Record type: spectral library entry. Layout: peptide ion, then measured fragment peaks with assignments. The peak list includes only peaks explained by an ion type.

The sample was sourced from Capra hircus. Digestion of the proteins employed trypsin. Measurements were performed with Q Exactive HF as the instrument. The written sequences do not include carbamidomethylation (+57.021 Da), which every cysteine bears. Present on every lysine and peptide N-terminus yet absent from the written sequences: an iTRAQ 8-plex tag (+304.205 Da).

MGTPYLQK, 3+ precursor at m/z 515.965
101.0712	22	Q immonium
136.0759	25	Y immonium
305.2090	36	cleaved tag
405.2124	10	int(YLQ)
408.2584	8	a1
436.2514	37	b1
451.3148	100	y1
493.2724	35	b2
561.3633	10	y2-H2O
562.3532	31	y2-NH3
566.3235	15	a3
576.3081	58	b3-H2O
579.3759	15	y2
594.3192	60	b3
692.4536	14	y3
826.4398	22	a5
854.4337	20	b5
Confidence: 0.99

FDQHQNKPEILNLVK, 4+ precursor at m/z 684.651
101.0711	14	Q immonium
110.0713	93	H immonium
199.1082	7	int(PE-CO)
200.1390	11	int(LN-CO)
227.1029	25	int(PE)
228.1337	13	int(LN)
266.1235	8	int(QH)
305.2080	31	cleaved tag
340.1874	16	int(PEI)
416.7133	16	b4++
451.3141	92	y1
452.2784	19	b1
480.7435	22	b5++
502.9441	42	b7+++
537.7663	18	b6++
547.3486	7	int(NK)
550.3829	48	y2
567.3044	100	b2
578.3092	42	b9+++
616.0035	11	b10+++
663.4698	12	y3
667.3701	9	a3
675.4070	6	int(QNK)
695.3621	56	b3
753.9130	22	b7++
773.4406	6	int(NKPE)
777.5088	12	y4
804.4236	9	a4
832.4206	19	b4
866.9592	11	b9++
890.5986	6	y5
1074.5195	10	b6
Confidence: 0.99

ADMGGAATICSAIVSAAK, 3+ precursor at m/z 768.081
133.0430	30	C(cam) immonium
159.0770	5	int(SA)
230.0604	10	int(CS-H2O)
248.0698	6	int(CS)
272.1601	5	int(SAI)
274.1225	5	int(IC)
301.0969	25	int(CSA-H2O)
305.2097	13	cleaved tag
319.1072	16	int(CSA)
376.2470	15	b1
451.3146	48	y1
491.2726	32	b2
522.3521	47	y2
593.3890	26	y3
622.3123	15	b3
680.4230	58	y4
736.3568	44	b5
807.3937	69	b6
878.4308	70	b7
892.5760	12	y6
961.4680	100	b8-H2O
979.4797	74	b8
1074.5520	20	b9-H2O
1092.5635	28	b9
1392.6482	6	b12-H2O
1410.6615	7	b12
Confidence: 0.99